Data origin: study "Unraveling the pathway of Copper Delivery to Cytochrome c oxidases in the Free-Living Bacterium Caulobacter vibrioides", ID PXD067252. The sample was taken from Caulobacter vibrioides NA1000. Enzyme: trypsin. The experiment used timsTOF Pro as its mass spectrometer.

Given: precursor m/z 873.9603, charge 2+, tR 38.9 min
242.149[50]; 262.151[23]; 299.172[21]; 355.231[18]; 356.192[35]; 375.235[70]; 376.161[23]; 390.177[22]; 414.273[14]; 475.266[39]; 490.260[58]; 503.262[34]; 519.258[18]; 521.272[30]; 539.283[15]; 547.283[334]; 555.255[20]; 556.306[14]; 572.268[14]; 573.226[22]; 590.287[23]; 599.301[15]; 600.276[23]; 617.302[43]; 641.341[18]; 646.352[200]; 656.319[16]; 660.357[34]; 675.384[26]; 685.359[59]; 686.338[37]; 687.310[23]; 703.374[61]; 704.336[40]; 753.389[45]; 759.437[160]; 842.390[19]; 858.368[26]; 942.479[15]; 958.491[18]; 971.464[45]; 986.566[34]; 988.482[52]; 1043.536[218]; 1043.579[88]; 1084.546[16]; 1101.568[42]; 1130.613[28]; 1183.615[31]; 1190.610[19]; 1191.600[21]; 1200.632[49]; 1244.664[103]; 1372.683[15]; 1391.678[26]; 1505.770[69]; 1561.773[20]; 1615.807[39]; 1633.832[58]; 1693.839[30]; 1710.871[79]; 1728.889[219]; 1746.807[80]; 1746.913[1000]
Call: IQGGFNSGNLLVGDISR 0.99
PTMs: none | Calculated mass: 1745.9060 Da | Matched intensity: 71% | Protein match: Vitamin B12 receptor (CCNA_01826, A0A0H3C7I0) | Position in protein: 127-143 | Protein's organism: Caulobacter vibrioides | Neutral mass: 1745.906 Da | Specificity: one end was not made by the enzyme | Residues the ladder does not order: N9-L10, S16-R17
Fragment assignments: {"y2 +SR": 262.151, "y3 +I": 375.235, "y4 +D": 490.260, "y5 +G": 547.283, "y6 +V": 646.352, "y7 +L": 759.437, "y9 +NL": 986.566, "y10 +G": 1043.579, "y11 +S": 1130.613, "y12 +N": 1244.664, "y15 +GGF": 1505.770, "y15²⁺": 753.389, "y16 +Q": 1633.832, "b2 +IQ": 242.149, "b3 +G": 299.172, "b4 +G": 356.192, "b5 +F": 503.262, "b6 +N": 617.302, "b7 +S": 704.336, "b10 +GNL": 988.482, "b11 +L": 1101.568, "b12 +V": 1200.632, "b14 +GD": 1372.683, "y16-H2O": 1615.807, "b6-NH3": 600.276, "b7-NH3": 687.310, "b9-NH3": 858.368, "b10-NH3": 971.464, "b11-NH3": 1084.546, "b12-NH3": 1183.615, "a5": 475.266, "precursor": 1746.913, "GGFN internal": 376.161, "QGGF internal": 390.177}